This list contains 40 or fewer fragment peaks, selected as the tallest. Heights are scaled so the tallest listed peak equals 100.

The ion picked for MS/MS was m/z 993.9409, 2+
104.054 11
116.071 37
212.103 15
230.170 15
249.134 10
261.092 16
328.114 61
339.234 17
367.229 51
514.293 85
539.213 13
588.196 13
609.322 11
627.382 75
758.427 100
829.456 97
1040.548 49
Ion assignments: 104.05: immonium M; 116.07: y1; 212.10: int PN; 230.17: cleaved tag; 261.09: int ME; 328.11: int PDD; 339.23: a1; 367.23: b1; 514.29: b2; 539.21: int PNPDD; 588.20: int PDDME; 627.38: b3; 758.43: b4; 829.46: b5; 1040.55: b7
Proposed peptide: (+229.16)-HFIMAPNPDDMEEDP
ID confidence: 99%
Also possible: none close
Molecular formula: C83[13C]4H128N19[15N]O29S2 | Calculated mass: 1985.8702 Da | Explained intensity: 97% | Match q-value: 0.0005 | Species: Homo sapiens

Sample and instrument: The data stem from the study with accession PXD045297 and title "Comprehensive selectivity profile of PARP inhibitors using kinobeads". The analysed material came from Homo sapiens. Sample conditions: material: lysate mix of HEK293, K-562, HepG2 cells and placenta; method: kinobeads pull-down, TMT labelled. Proteolysis: trypsin.